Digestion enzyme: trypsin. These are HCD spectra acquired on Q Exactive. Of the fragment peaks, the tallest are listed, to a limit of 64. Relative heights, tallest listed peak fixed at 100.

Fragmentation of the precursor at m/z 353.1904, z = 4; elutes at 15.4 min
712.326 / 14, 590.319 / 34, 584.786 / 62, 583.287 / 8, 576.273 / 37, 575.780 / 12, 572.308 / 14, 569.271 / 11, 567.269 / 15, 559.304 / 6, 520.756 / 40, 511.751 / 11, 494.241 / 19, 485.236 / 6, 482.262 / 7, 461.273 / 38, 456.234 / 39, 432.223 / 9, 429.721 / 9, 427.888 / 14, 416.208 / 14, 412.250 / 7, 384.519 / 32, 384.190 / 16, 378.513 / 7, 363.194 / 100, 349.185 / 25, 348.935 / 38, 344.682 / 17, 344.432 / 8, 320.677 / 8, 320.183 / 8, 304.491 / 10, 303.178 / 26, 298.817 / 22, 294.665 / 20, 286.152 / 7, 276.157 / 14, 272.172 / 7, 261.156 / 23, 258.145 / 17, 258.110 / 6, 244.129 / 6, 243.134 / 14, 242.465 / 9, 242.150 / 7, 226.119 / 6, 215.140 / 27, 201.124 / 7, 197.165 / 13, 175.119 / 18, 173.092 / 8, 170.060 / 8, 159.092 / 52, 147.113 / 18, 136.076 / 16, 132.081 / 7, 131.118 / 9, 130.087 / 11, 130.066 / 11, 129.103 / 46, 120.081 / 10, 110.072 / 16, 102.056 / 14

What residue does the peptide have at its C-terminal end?
Arginine, symbol R.

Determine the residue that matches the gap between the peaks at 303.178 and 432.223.
The observed gap, 129.045, agrees with the residue mass of glutamate (E), 129.043.

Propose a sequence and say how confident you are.
KIQEWHREQR [high, 99%]

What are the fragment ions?
  102.056 immonium E
  110.072 immonium H
  159.092 immonium W
  175.119 y1
  242.150 int(IQ)
  242.465 y5³⁺
  258.110 int(QE)
  286.152 y2-NH3
  294.665 y4²⁺
  303.178 y2
  304.491 y6³⁺
  348.935 precursor-NH3⁴⁺
  349.185 precursor-NH3⁴⁺ iso1
  363.194 y5²⁺
  427.888 y9³⁺
  432.223 y3
  456.234 y6²⁺
  482.262 b4-NH3
  511.751 y7-H2O²⁺
  520.756 y7²⁺
  575.780 y8-H2O²⁺
  576.273 y8-NH3²⁺
  584.786 y8²⁺